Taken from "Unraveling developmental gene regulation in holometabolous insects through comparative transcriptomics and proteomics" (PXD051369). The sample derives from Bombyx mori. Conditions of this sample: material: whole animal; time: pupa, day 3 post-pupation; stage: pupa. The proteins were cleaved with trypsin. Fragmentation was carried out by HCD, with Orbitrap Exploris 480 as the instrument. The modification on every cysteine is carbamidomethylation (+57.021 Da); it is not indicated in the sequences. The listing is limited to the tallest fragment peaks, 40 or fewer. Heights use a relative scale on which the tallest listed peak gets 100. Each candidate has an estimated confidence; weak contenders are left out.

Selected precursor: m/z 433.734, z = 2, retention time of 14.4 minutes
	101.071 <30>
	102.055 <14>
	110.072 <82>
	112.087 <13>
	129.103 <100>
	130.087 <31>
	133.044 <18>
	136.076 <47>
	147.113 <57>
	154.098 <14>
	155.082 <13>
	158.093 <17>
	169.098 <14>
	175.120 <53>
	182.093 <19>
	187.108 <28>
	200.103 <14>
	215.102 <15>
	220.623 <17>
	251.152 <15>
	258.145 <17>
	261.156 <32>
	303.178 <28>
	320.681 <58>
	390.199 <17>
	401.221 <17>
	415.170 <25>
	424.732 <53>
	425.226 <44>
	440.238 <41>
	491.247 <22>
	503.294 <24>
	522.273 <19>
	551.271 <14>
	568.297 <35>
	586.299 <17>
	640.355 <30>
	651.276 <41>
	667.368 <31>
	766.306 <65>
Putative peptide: QAVQHGAR (99%)
Calculated mass: 865.4518 Da
Bond coverage: 5 of 7
Termini: one end was not made by the enzyme
Annotated peaks:
  175.120 y1
  303.178 y3
  440.238 y4
  220.623 y4++
  568.297 y5
  667.368 y6
  200.103 b2
  158.093 y1-NH3
  551.271 y5-NH3
  182.093 b2-H2O
  101.071 a1
  424.732 p-H2O++
  425.226 p-NH3++
  110.072 imm H
  112.087 imm R-NH3